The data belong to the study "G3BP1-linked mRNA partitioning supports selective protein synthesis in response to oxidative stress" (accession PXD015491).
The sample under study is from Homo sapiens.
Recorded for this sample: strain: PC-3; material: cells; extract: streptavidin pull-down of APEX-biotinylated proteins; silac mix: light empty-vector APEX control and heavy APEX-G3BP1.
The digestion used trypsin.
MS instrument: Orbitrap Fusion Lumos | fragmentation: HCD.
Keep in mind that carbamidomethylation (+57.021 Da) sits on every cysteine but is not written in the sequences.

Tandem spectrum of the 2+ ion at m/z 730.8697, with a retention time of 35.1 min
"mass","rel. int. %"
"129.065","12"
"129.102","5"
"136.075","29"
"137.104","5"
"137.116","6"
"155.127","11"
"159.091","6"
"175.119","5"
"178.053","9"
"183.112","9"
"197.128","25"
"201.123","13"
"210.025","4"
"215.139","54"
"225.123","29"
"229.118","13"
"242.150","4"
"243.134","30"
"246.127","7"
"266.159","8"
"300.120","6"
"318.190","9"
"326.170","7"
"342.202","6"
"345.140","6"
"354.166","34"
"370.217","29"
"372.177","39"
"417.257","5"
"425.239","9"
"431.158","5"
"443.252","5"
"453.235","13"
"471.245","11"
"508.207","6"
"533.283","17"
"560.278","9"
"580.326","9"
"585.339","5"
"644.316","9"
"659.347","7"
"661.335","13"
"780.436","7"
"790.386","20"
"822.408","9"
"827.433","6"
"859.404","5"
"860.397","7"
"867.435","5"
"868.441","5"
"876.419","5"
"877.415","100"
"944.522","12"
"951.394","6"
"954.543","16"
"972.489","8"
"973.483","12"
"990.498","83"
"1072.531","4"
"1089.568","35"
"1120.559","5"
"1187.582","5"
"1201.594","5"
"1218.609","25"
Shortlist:
1) ELEVLSEQYSQK[Label:13C(6)15N(2)] (very high)
Modifications: a heavy SILAC label on K12
Calculated monoisotopic mass: 1459.7286 Da
Cleavages seen: 9 of 11
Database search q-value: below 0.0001
Species: Homo sapiens
Measured neutral mass: 1459.725 Da
Residues the ladder does not order: E1-L2, S10-Q11
Ion assignments: 136.075 imm Y; 137.116 y1-H2O; 155.127 y1; 183.112 int. LS-H2O; 201.123 int. LS; 215.139 a2; 225.123 b2-H2O; 229.118 int. EV; 243.134 b2; 266.159 y2-NH3; 342.202 int. LEV; 345.140 int. SEQ; 354.166 b3-H2O; 370.217 y3; 372.177 b3; 443.252 a4; 453.235 b4-H2O; 471.245 b4; 508.207 int. SEQY; 533.283 y4; 644.316 y5-NH3; 661.335 y5; 790.386 y6; 859.404 y7-H2O; 877.415 y7; 972.489 y8-H2O; 990.498 y8; 1072.531 y9-NH3; 1089.568 y9; 1218.609 y10